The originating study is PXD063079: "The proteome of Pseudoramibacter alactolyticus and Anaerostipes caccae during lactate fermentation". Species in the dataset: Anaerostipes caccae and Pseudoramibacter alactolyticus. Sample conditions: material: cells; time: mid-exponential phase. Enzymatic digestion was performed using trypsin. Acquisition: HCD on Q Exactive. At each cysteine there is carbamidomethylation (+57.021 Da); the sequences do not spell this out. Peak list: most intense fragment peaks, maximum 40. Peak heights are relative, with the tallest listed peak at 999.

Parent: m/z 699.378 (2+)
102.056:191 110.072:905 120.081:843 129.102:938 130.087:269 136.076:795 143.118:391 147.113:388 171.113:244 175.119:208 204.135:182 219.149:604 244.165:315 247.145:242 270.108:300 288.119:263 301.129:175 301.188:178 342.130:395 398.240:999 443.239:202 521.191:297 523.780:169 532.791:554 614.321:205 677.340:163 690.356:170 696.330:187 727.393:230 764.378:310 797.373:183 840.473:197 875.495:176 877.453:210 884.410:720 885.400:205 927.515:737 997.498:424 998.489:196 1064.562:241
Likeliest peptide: GLYHSIDTLPGPK
Probability correct: 0.99
Modifications: none | Molecular formula: C64H100N16O19 | Matched intensity: 51% | Bonds covered: 8 of 12 | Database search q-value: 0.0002
Peaks accounted for:
102.056 191 ?
110.072 905 immonium H
120.081 843 ?
129.102 938 y1-H2O
130.087 269 y1-NH3
136.076 795 immonium Y
143.118 391 a2
147.113 388 y1
171.113 244 b2
175.119 208 ?
204.135 182 ?
219.149 604 ?
244.165 315 y2
247.145 242 ?
270.108 300 ?
288.119 263 ?
301.129 175 int. YH
301.188 178 y3
342.130 395 ?
398.240 999 y4
443.239 202 ?
521.191 297 ?
523.780 169 y10-H2O²⁺
532.791 554 y10²⁺
614.321 205 y11²⁺
677.340 163 ?
690.356 170 ?
696.330 187 ?
727.393 230 y7
764.378 310 ?
797.373 183 ?
840.473 197 ?
875.495 176 ?
877.453 210 ?
884.410 720 ?
885.400 205 ?
927.515 737 y9
997.498 424 ?
998.489 196 ?
1064.562 241 ?
Probably co-isolated: GTELLSTYEAGTR, charge 2, m/z 699.35; its peaks: y1 175.119, b3 288.119, y6 696.330, y7 797.373, y8 884.410, y9 997.498